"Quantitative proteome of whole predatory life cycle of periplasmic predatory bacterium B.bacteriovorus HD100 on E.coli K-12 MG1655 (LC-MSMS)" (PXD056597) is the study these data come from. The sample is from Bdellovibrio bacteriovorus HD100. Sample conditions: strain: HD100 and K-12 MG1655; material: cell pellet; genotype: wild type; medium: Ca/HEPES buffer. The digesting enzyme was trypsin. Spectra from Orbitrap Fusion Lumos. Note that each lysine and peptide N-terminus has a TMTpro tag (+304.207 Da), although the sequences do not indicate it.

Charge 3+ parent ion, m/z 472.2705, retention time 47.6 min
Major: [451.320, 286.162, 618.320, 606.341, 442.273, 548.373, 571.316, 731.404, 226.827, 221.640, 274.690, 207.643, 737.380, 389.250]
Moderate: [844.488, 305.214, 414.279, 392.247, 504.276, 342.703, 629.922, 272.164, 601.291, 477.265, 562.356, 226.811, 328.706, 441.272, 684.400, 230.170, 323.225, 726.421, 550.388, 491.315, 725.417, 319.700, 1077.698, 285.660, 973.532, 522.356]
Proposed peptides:
1) HELINDTIR | high, 99%
Error: -0.3 ppm
Intensity explained: 48%
Taxon: Bdellovibrio bacteriovorus
Neutral mass: 1413.790 Da
Order not fixed by the main ion series: T7-R9
Peaks accounted for:
mz,ion
286.162,b2(2+)
618.320,y5
442.273,b1
571.316,b2
731.404,y6
221.640,b1(2+)
389.250,y3
844.488,y7
305.214,tag ion
414.279,a1
504.276,y4
342.703,b3(2+)
601.291,y5-NH3
684.400,b3
973.532,y8